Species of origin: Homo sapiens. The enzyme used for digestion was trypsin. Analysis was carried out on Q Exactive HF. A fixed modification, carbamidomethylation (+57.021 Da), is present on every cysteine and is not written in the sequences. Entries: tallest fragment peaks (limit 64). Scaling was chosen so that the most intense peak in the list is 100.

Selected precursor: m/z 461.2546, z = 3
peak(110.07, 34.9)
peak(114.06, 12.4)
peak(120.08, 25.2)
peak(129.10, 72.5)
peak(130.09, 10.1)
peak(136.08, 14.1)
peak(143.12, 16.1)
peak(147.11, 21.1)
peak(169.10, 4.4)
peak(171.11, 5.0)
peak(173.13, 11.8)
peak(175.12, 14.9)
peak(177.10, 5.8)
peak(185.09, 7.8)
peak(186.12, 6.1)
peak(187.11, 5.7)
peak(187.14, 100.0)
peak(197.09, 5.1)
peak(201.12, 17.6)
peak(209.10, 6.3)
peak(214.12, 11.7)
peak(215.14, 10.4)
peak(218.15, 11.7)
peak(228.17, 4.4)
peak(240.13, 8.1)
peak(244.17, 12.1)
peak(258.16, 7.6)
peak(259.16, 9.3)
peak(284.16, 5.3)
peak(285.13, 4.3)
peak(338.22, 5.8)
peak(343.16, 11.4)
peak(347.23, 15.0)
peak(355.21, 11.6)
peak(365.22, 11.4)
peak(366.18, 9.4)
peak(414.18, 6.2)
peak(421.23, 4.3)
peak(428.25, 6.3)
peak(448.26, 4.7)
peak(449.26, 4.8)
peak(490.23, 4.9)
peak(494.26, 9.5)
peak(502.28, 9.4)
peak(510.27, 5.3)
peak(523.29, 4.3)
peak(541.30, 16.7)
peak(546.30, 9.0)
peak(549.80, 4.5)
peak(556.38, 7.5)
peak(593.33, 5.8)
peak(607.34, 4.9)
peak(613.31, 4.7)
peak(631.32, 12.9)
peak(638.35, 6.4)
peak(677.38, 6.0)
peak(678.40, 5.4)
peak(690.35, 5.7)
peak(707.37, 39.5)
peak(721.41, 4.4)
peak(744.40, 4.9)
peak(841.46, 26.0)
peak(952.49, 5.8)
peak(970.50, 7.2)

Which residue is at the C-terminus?
Lysine (K).

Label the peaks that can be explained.
110.07 (immonium H), 114.06 (b1), 120.08 (immonium F), 129.10 (y1-H2O), 130.09 (y1-NH3), 147.11 (y1), 185.09 (b2), 201.12 (y2-NH3), 218.15 (y2), 284.16 (b3), 355.21 (y3), 414.18 (EFH internal), 421.23 (y7++), 428.25 (AVKE internal), 502.28 (y4), 523.29 (b5-H2O), 541.30 (b5), 549.80 (y9++), 613.31 (y5-H2O), 631.32 (y5), 638.35 (b6), 744.40 (y6), 841.46 (y7), 952.49 (y8-H2O), 970.50 (y8)

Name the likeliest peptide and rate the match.
[+42.0106]-AAVKEPLEFHAK (99%)

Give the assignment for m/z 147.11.
That peak, m/z 147.11, is y1: the last residue (K), charge 1+.